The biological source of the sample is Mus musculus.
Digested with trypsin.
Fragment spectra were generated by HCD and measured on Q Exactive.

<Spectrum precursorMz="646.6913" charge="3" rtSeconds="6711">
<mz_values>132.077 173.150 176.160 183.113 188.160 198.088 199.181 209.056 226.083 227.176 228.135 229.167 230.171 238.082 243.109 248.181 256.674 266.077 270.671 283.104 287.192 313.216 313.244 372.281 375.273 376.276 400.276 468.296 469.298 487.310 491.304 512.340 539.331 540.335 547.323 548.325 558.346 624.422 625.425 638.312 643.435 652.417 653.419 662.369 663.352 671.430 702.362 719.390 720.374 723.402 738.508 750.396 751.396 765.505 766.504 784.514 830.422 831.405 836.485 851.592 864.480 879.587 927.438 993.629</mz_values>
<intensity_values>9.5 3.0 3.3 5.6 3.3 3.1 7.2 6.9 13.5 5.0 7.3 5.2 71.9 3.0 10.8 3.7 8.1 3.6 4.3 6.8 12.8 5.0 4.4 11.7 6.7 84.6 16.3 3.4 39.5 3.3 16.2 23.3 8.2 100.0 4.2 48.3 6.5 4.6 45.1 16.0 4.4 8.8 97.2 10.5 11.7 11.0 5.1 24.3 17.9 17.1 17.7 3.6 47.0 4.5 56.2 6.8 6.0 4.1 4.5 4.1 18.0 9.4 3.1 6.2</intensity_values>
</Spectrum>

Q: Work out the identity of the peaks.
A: {"y1 +K(+229.16)": 376.276, "y2 +D": 491.304, "y3 +G": 548.325, "y4 +N": 662.369, "y5 +G": 719.390, "b1 +(+229.16)-G": 287.192, "b2 +I": 400.276, "b4 +S(+79.97)A": 638.312, "b5 +L": 751.396, "b6 +L": 864.480, "y5-NH3": 702.362, "y6-NH3": 830.422, "b3-H3PO4": 469.298, "b4-H3PO4": 540.335, "b5-H3PO4": 653.419, "b6-H3PO4": 766.504, "b7-H3PO4": 879.587, "b8-H3PO4": 993.629, "a2": 372.281, "a5": 723.402, "a6": 836.485, "int(LL-CO)": 199.181, "int(LL)": 227.176, "int(LN)": 228.135, "int(NQ)": 243.109, "intact tag": 230.171}

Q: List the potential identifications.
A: (+229.16)-GIS(+79.97)ALLLNQGNGDK(+229.16)
Assignment confidence: 99%

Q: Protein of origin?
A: Sodium/calcium exchanger 2 (Slc8a2, Q8K596), residues 620 to 633; it is shared, with other genes numbering 1.

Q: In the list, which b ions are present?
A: b1, b2, b4, b5 and b6.

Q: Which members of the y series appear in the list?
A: y1, y2, y3, y4 and y5.